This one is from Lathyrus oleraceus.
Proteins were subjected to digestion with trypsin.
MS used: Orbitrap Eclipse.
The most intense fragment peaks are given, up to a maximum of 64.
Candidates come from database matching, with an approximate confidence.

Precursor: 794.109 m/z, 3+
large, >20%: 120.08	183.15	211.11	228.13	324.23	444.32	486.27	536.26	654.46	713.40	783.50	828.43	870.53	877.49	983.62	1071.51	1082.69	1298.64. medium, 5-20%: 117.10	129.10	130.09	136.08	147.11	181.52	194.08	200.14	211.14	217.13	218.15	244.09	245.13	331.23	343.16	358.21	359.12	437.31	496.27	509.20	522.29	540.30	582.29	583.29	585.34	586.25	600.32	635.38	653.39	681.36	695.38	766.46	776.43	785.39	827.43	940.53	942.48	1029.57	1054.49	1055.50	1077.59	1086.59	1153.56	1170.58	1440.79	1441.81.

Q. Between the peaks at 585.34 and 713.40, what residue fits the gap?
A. Observed 128.06, residue mass 128.06, matched to glutamine (Q).

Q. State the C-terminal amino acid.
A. Lysine, symbol K.

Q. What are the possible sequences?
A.
* VQPFLQNIDNEVLSEPILLAK (0.99)

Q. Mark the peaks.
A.
147.11 y1
218.15 y2
331.23 y3
444.32 y4
654.46 y6
783.50 y7
870.53 y8
983.62 y9
1082.69 y10
1440.79 y13
228.13 b2
585.34 b5
713.40 b6
940.53 b8
1298.64 b11
129.10 y1-H2O
130.09 y1-NH3
211.11 b2-NH3
200.14 a2
183.15 internal PI-CO
211.14 internal PI
217.13 internal PF-CO
244.09 internal NE
245.13 internal PF
324.23 internal PIL
343.16 internal NID
358.21 internal PFL
359.12 internal DNE
437.31 internal PILL
486.27 internal QPFL
600.32 internal PFLQN
120.08 immonium F
1441.81 y13 iso1

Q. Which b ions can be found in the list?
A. b2, b5, b6, b8 and b11.

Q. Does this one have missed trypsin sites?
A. There are none.